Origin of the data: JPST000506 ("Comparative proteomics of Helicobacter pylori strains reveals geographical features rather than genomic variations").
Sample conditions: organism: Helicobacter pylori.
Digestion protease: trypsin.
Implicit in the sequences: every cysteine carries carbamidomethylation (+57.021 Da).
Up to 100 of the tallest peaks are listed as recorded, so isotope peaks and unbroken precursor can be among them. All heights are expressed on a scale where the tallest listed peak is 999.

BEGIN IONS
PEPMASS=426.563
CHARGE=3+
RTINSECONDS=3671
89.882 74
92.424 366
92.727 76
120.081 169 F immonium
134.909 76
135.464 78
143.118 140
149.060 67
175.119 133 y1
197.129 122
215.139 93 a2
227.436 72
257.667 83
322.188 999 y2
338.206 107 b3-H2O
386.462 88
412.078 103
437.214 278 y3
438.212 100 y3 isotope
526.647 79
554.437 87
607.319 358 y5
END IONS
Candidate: EILSDLGLDFR
Estimated probability: 90%
PTMs: none
Theoretical neutral mass: 1276.6663 Da
From protein: Proline--tRNA ligase (proS, P56124)
Species: Helicobacter pylori
Measured neutral mass: 1276.667 Da
Order taken from the database: E1-L6, G7-L8